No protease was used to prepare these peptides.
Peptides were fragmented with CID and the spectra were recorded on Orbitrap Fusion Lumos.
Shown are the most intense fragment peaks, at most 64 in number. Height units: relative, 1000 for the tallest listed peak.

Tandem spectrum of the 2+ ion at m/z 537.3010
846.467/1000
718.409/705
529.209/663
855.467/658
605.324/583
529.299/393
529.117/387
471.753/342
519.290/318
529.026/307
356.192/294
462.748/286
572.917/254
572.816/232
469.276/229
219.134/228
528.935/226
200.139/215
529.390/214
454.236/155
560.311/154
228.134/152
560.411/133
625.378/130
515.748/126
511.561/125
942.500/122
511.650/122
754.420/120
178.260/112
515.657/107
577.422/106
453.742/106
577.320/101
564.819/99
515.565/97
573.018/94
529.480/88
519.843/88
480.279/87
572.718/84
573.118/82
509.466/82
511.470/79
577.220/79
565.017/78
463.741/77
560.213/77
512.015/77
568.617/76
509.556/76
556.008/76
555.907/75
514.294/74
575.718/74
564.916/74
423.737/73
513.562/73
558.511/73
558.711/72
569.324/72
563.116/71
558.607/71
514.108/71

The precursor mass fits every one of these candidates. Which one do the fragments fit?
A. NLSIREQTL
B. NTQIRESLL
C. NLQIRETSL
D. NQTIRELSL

C, NLQIRETSL.

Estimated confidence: 99%
Peaks accounted for:
| m/z | ion |
|---|---|
| 200.139 | a2 |
| 219.134 | y2 |
| 228.134 | b2 |
| 356.192 | b3 |
| 423.737 | y7(2+) |
| 462.748 | b8-H2O(2+) |
| 469.276 | b4 |
| 471.753 | b8(2+) |
| 480.279 | y8(2+) |
| 605.324 | y5 |
| 625.378 | b5 |
| 718.409 | y6 |
| 754.420 | b6 |
| 846.467 | y7 |
| 855.467 | b7 |
| 942.500 | b8 |